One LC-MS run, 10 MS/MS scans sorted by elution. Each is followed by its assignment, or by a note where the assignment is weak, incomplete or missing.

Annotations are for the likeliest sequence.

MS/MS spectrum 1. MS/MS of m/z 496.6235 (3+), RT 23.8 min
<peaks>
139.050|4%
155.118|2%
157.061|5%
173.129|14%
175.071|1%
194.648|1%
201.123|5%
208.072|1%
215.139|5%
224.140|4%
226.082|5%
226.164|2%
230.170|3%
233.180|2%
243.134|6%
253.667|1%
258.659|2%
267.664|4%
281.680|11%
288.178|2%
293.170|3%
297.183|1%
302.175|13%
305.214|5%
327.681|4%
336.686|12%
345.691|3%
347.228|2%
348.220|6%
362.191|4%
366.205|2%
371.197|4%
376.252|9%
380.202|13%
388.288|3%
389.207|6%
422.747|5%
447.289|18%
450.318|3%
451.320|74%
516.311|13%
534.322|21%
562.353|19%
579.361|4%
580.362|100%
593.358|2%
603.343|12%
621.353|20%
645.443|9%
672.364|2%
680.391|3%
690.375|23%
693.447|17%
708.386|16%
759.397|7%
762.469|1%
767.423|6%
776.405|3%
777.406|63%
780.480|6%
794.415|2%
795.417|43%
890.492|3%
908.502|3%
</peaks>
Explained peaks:
ion	m/z
y1 +K[TMTpro]	451.320
y1²⁺	226.164
y2 +E	580.362
y3 +L	693.447
y3²⁺	347.228
y4 +S	780.480
b1 +[TMTpro]-A	376.252
b2 +A	447.289
b3 +S	534.322
b4 +S	621.353
b5 +S	708.386
b6 +S	795.417
b7 +L	908.502
y2-H2O	562.353
y2-H2O²⁺	281.680
y4-H2O	762.469
b3-H2O	516.311
b4-H2O	603.343
b5-H2O	690.375
b6-H2O	777.406
b7-H2O	890.492
a4	593.358
a5	680.391
a6	767.423
internal SS-H2O	157.061
internal SL-CO	173.129
internal SS	175.071
internal SL	201.123
internal LE-CO	215.139
internal LE	243.134
intact tag	305.214
Peptide matches:
1) [TMTpro]-AASSSSLEK[TMTpro] (99%)
Elemental formula: C51[13C]14H112N12[15N]4O22
Monoisotopic mass: 1486.8488 Da
Share of listed intensity explained: 79%
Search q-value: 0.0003
Stretches of unproven order: none

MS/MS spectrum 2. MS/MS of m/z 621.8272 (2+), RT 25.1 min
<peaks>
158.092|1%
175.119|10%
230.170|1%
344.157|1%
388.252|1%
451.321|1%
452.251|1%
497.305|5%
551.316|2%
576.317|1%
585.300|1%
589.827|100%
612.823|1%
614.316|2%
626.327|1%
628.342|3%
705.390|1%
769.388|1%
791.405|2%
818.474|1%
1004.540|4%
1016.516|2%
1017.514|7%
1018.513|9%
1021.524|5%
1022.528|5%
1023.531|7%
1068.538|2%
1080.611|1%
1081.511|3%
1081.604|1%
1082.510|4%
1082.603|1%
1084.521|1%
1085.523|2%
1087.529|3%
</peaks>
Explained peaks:
ion	m/z
y1 +R	175.119
y6	628.342
y7 +Y	791.405
b1 +[TMTpro]-M[Oxidation]	452.251
b4 +YPG	769.388
b7 +IAD	1068.538
y1-NH3	158.092
y3-NH3	344.157
b2-CH4SO	551.316
b4-CH4SO	705.390
b5-CH4SO	818.474
b7-CH4SO	1004.540
p-CH4SO²⁺	589.827
p-H2O²⁺	612.823
Peptide matches:
1) [TMTpro]-M[Oxidation]YPGIADR (40%)
2) [TMTpro]-M[Oxidation]YPGLADR (40%)
Leucine and isoleucine cannot be told apart here.

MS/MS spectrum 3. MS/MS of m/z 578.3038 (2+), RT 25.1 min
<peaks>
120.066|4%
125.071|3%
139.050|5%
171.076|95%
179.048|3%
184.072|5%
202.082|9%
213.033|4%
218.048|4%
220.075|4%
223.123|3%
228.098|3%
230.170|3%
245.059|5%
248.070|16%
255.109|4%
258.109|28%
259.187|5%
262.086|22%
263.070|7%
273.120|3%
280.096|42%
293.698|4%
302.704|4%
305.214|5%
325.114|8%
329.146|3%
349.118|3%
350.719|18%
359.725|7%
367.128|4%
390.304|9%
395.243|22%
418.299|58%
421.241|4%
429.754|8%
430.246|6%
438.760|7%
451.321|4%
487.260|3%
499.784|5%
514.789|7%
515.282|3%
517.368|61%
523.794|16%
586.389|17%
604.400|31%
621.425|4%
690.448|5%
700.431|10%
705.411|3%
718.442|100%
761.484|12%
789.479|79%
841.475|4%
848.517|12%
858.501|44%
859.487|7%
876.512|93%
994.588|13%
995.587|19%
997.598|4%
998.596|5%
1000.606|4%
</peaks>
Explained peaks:
ion	m/z
y1 +T	120.066
y2 +C[Carbamidomethyl]	280.096
y3 +S	367.128
b1 +[TMTpro]-I	418.299
b2 +V	517.368
b3 +S	604.400
b4 +N	718.442
b5 +A	789.479
b6 +S	876.512
y2-H2O	262.086
y3-H2O	349.118
b3-H2O	586.389
b4-H2O	700.431
b6-H2O	858.501
b6-NH3	859.487
a1	390.304
a4	690.448
a5	761.484
a6	848.517
internal SN-H2O	184.072
internal SN	202.082
internal SC[Carbamidomethyl]-CO	220.075
internal SC[Carbamidomethyl]	248.070
internal SNA-H2O	255.109
internal SNA	273.120
intact tag	305.214
Peptide matches:
1) [TMTpro]-IVSNASC[Carbamidomethyl]T (99%)
Elemental formula: C41[13C]7H83N11[15N]2O17S
Monoisotopic mass: 1154.5926 Da
Share of listed intensity explained: 65%
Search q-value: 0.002
Stretches of unproven order: none

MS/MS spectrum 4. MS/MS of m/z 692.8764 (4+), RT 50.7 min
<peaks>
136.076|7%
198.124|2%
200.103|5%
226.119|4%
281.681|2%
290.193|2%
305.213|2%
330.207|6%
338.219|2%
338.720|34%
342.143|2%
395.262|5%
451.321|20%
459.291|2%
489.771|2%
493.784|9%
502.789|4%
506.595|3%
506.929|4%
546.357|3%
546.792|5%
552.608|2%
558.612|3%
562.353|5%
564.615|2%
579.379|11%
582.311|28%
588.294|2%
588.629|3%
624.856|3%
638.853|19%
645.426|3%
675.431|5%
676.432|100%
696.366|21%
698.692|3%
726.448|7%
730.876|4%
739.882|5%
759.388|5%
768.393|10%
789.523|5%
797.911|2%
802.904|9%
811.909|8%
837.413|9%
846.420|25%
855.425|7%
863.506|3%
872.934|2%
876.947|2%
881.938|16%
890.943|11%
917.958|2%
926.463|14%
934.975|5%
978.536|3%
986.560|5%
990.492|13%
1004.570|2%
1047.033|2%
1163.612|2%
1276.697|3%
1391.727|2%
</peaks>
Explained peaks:
ion	m/z
y1 +K[TMTpro]	451.321
y2 +Q	579.379
y2²⁺	290.193
y3 +P	676.432
y3²⁺	338.720
y4 +L	789.523
y4²⁺	395.262
b2 +[TMTpro]-PG	459.291
b5 +PGL	726.448
b6 +H	863.506
b7 +D	978.536
b7²⁺	489.771
b8²⁺ +N	546.792
b9 +A	1163.612
b9²⁺	582.311
b10 +I	1276.697
b10²⁺	638.853
b11 +D	1391.727
b11²⁺	696.366
b12²⁺ +S	739.882
b13²⁺ +G	768.393
b14²⁺ +S	811.909
b15²⁺ +S	855.425
b16²⁺ +A	890.943
b17²⁺ +A	926.463
b18²⁺ +Q	990.492
b19²⁺ +L	1047.033
y2-NH3	562.353
y2-NH3²⁺	281.681
y3-NH3²⁺	330.207
b12-H2O²⁺	730.876
b13-H2O²⁺	759.388
b14-H2O²⁺	802.904
b15-H2O²⁺	846.420
b16-H2O²⁺	881.938
b17-NH3²⁺	917.958
internal PQ-CO	198.124
internal AQ	200.103
internal PQ	226.119
intact tag	305.213
Peptide matches:
1) [TMTpro]-PGPGLHDNAIDSGSSAAQLPQK[TMTpro] (99%)
Elemental formula: C107[13C]14H196N30[15N]4O39
Monoisotopic mass: 2767.4750 Da
Share of listed intensity explained: 83%
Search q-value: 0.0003
Protein match: Syndecan-3 (Sdc3, Q64519)
Stretches of unproven order: P1-G2, P3-L5

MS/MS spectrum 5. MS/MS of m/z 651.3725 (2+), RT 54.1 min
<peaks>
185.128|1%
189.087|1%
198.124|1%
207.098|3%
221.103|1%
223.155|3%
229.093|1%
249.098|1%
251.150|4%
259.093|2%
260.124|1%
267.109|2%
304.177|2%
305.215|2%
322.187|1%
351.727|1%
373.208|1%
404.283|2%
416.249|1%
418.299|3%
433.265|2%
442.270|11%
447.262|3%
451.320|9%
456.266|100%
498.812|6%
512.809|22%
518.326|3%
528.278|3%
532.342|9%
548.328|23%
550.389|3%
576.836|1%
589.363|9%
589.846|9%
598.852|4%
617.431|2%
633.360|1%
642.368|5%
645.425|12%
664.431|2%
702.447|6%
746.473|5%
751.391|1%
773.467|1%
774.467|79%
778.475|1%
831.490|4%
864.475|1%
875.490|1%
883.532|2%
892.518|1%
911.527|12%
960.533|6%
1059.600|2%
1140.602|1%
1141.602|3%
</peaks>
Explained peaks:
ion	m/z
y2 +TS	207.098
y5 +HIA	528.278
b1 +[TMTpro]-L	418.299
b2 +N	532.342
b3 +L	645.425
b4 +E	774.467
b5 +H	911.527
b5²⁺	456.266
b6²⁺ +I	512.809
b7²⁺ +A	548.328
b8²⁺ +T	598.852
y2-H2O	189.087
y3-H2O	260.124
y4-H2O	373.208
b5-H2O²⁺	447.262
b8-H2O²⁺	589.846
a3	617.431
a4	746.473
a5	883.532
p-H2O²⁺	642.368
internal IA	185.128
internal HI-CO	223.155
internal EH-H2O	249.098
internal HI	251.150
internal EH	267.109
internal HIA	322.187
intact tag	305.215
Peptide matches:
1) [TMTpro]-LNLEHIATS (99%)
Elemental formula: C51[13C]7H97N13[15N]2O18
Monoisotopic mass: 1300.7312 Da
Share of listed intensity explained: 79%
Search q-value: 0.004
Protein match: Vacuolar protein sorting-associated protein 35 (Vps35, Q9EQH3)
Stretches of unproven order: none

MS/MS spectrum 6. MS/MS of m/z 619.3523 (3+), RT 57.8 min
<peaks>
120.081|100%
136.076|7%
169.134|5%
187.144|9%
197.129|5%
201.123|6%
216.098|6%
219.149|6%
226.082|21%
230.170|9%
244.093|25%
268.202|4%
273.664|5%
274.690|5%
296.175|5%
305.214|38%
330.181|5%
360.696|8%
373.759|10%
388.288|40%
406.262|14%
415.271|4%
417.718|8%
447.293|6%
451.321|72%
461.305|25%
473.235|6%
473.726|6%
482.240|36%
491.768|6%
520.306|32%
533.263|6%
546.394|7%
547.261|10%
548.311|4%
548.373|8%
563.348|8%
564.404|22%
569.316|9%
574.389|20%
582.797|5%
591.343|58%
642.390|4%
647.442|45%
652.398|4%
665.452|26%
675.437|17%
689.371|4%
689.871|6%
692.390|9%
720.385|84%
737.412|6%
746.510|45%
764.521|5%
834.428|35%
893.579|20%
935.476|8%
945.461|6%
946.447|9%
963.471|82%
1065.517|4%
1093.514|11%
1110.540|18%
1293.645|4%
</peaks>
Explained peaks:
ion	m/z
y1 +K[TMTpro]	451.321
y2 +I	564.404
y3 +T[Dehydrated]	647.442
y4 +V	746.510
y4²⁺	373.759
y5 +F	893.579
y5²⁺	447.293
b1 +[TMTpro]-T	406.262
b2 +N	520.306
b3 +A	591.343
b4 +E	720.385
b5 +N	834.428
b6 +E	963.471
b7 +F	1110.540
y2-H2O	546.394
b6-H2O	945.461
b6-NH3	946.447
b7-NH3	1093.514
a3	563.348
a4	692.390
a6	935.476
internal T[Dehydrated]I-CO	169.134
internal T[Dehydrated]I	197.129
internal EN-CO	216.098
internal EN-H2O	226.082
internal EN	244.093
internal FVT[Dehydrated]	330.181
Imm-F	120.081
intact tag	305.214
Peptide matches:
1) [TMTpro]-TNAENEFVT[Dehydrated]IK[TMTpro] (90%)
Elemental formula: C71[13C]14H136N16[15N]4O25
Monoisotopic mass: 1855.0337 Da
Share of listed intensity explained: 70%
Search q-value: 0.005
Stretches of unproven order: none

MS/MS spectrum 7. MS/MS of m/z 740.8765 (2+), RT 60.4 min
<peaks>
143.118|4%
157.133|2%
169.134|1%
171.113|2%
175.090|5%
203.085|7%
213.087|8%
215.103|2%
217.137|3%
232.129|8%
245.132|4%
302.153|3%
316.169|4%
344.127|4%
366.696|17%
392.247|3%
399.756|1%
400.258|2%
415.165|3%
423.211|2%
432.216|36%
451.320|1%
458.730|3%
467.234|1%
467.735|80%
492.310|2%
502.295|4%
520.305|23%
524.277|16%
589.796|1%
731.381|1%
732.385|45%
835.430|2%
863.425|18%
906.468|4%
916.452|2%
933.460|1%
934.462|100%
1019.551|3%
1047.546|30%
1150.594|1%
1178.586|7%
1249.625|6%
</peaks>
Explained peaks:
ion	m/z
y2 +VN	232.129
b1 +[TMTpro]-S	392.247
b2 +Q	520.305
b4 +PD	732.385
b5 +M	863.425
b6 +A	934.462
b7 +I	1047.546
b8 +M	1178.586
b9 +A	1249.625
y2-NH3	215.103
b2-H2O	502.295
b6-H2O	916.452
a2	492.310
a5	835.430
a6	906.468
a7	1019.551
a8	1150.594
internal AV-CO	143.118
internal AV	171.113
internal MA-CO	175.090
internal MA	203.085
internal PD	213.087
internal IM-CO	217.137
internal IM	245.132
internal MAV	302.153
internal MAI	316.169
internal PDM	344.127
internal PDMA	415.165
Peptide matches:
1) [TMTpro]-SQPDMAIMAVN (99%)
Elemental formula: C56[13C]7H106N14[15N]2O20S2
Monoisotopic mass: 1479.7386 Da
Share of listed intensity explained: 65%
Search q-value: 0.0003
Stretches of unproven order: P3-D4, V10-N11

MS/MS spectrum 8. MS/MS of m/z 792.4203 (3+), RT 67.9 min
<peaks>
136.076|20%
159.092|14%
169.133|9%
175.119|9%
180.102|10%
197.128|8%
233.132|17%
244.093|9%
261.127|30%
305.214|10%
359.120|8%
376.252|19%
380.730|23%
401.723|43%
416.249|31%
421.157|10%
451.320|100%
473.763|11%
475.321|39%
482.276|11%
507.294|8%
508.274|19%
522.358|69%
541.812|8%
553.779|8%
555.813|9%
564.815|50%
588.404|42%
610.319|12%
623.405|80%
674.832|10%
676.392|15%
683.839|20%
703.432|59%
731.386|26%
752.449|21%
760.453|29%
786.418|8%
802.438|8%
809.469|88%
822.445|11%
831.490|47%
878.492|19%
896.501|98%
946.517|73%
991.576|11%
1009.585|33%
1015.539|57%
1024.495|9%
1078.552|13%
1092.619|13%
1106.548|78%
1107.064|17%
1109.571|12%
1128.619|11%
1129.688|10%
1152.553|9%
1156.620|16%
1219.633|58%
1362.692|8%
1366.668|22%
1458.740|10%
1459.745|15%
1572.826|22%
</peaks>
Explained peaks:
ion	m/z
y1 +K[TMTpro]	451.320
y2 +A	522.358
y3 +T	623.405
y4 +E	752.449
y5 +G	809.469
y6 +S	896.501
y7 +L	1009.585
y8 +M[Oxidation]	1156.620
b1 +[TMTpro]-A	376.252
b2 +V	475.321
b3 +L	588.404
b4 +D	703.432
b5 +G	760.453
b6 +A	831.490
b7 +D	946.517
b8 +C[Carbamidomethyl]	1106.548
b9 +I	1219.633
b10 +M[Oxidation]	1366.668
y6-H2O	878.492
y7-H2O	991.576
y8-CH4SO	1092.619
a8	1078.552
p-H2O³⁺	786.418
internal IM[Oxidation]-CO	233.132
internal DGA	244.093
internal IM[Oxidation]	261.127
internal DGAD	359.120
internal C[Carbamidomethyl]IM[Oxidation]	421.157
intact tag	305.214
Peptide matches:
1) [TMTpro]-AVLDGADC[Carbamidomethyl]IM[Oxidation]LSGETAK[TMTpro] (99%)
Elemental formula: C88[13C]14H173N21[15N]4O34S2
Monoisotopic mass: 2374.2369 Da
Share of listed intensity explained: 66%
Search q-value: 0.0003
Stretches of unproven order: none

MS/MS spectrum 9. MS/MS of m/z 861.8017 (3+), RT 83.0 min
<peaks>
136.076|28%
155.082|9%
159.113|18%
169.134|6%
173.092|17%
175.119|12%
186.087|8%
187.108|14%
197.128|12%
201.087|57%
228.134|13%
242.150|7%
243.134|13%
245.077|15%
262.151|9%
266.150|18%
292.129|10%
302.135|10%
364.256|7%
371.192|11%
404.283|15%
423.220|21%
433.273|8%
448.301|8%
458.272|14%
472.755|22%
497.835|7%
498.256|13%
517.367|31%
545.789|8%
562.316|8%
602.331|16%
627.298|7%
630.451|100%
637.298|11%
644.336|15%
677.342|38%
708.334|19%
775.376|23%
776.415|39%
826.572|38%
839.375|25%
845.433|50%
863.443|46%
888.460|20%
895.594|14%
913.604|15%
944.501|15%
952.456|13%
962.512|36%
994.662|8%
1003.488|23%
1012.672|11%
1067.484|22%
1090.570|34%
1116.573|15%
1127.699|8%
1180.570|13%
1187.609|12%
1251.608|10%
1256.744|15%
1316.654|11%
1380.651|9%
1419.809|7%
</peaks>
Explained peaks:
ion	m/z
b1 +[TMTpro]-V	404.283
b2 +I	517.367
b3 +L	630.451
b5 +PV	826.572
b6 +S	913.604
b7 +V	1012.672
b8 +D	1127.699
b9 +E	1256.744
b10 +Y	1419.809
y2-H2O	201.087
y4-H2O	371.192
b6-H2O	895.594
b7-H2O	994.662
internal SVD	302.135
internal PVSVD	498.256
internal PVSVDE	627.298
Imm-Y	136.076
Peptide matches:
1) [TMTpro]-VILPVSVDEYQVGQLYSVAEA (90%)
Elemental formula: C112[13C]7H188N24[15N]2O37
Monoisotopic mass: 2582.3804 Da
Share of listed intensity explained: 33%
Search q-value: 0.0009
Protein match: Phosphatidylinositol transfer protein alpha isoform (Pitpna, P53810)
Stretches of unproven order: P4-V5, Q11-A21

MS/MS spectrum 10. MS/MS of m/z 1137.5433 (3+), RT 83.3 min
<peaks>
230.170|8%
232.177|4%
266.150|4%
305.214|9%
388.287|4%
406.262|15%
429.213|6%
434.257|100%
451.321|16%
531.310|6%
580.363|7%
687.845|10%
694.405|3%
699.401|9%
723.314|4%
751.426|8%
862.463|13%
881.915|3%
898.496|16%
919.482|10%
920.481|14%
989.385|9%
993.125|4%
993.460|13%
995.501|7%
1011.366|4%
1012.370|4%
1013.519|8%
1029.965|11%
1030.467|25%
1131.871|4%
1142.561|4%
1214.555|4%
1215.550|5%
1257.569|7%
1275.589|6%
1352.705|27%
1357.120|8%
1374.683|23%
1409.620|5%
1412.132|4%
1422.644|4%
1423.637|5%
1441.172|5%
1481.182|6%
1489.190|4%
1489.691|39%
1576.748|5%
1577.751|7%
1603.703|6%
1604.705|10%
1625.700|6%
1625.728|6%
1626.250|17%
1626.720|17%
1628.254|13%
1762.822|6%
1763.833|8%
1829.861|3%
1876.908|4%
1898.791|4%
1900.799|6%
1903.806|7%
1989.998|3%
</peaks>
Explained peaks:
ion	m/z
y1 +K[TMTpro]	451.321
y2 +E	580.363
y3 +N	694.405
y4 +G	751.426
y5 +F	898.496
y6 +D	1013.519
y7 +E	1142.561
y9 +PL	1352.705
y11 +SD[Cation:Na]	1576.748
y12 +W	1762.822
y12²⁺	881.915
y23²⁺	1489.190
y23³⁺	993.125
b1 +[TMTpro]-E	434.257
b2 +P	531.310
b4 +PA	699.401
b5 +Y	862.463
b6 +G	919.482
b10	1422.644
y6-H2O	995.501
a1	406.262
p-NH3³⁺	1131.871
internal PPA	266.150
internal PPAY	429.213
intact tag	305.214
b10+i	1423.637
y11+i	1577.751
y12+i	1763.833
Peptide matches:
1) [TMTpro]-EPPAYGPMC[Carbamidomethyl]DILWSDPLEDFGNEK[TMTpro] with a sodium ion in place of a proton (+21.982 Da) (unlocalised) (90%)
Protein match: Protein phosphatase 3 catalytic subunit alpha (Ppp3ca, P63328)

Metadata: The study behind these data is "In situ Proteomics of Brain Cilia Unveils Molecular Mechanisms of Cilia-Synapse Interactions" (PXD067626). The sample is from Mus musculus. The sample: extract: streptavidin-enriched biotinylated proteins; fraction: fraction 5. The proteins were cleaved with trypsin. Fragmentation: HCD.